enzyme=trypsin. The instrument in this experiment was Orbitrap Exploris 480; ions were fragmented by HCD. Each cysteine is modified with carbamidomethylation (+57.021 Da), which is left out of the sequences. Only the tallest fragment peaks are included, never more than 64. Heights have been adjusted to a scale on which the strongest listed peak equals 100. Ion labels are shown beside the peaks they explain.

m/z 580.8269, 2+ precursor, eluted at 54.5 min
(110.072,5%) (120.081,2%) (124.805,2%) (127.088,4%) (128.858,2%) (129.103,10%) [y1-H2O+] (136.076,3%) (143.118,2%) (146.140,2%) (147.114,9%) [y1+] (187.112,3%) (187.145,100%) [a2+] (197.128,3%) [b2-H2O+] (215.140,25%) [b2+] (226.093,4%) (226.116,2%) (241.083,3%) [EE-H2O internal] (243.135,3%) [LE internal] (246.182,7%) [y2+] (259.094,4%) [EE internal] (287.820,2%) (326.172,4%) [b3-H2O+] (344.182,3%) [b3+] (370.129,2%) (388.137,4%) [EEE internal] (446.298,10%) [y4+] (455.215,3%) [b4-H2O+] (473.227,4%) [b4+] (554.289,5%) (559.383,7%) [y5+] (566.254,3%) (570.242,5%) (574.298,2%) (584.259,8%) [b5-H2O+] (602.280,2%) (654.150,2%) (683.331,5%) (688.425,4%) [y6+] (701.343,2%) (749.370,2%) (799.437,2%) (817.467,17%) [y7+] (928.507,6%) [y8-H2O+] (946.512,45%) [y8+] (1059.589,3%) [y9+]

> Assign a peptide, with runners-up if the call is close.
TLEEEITVVK - 0.99